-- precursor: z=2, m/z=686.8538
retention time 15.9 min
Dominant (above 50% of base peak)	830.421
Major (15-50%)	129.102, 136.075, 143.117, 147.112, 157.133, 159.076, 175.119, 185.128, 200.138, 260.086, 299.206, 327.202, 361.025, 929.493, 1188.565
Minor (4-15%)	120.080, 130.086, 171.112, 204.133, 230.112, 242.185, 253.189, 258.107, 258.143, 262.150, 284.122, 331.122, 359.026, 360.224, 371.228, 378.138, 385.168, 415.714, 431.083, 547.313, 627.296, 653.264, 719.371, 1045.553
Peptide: IASGDVPE[Carbamidomethyl]TIEGK
Estimated probability: 0.65
Other possibilities: IASGDVPETIE[Carbamidomethyl]GK, probability 0.10
Positional isomers that this scan does not fully resolve.
Observed mass: 1371.693 Da
Fragment annotation, taking the likeliest candidate: y1-H2O at 129.102 | y1-NH3 at 130.086 | y1 at 147.112 | a2 at 157.133 | b2 at 185.128 | y2 at 204.133 | internal SGD at 260.086 | internal ASGD at 331.122 | internal PE[Carbamidomethyl]T at 385.168 | y7²⁺ at 415.714 | internal PE[Carbamidomethyl]TIE at 627.296 | y7 at 830.421 | y8 at 929.493 | y11 at 1188.565

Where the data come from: The sample analysed here came from Arabidopsis thaliana. Conditions of this sample: material: anthers; time: flower stage 12-15; extract: immunoprecipitate. Digestion: trypsin. Instrument used: LTQ. Fragmentation used: HCD.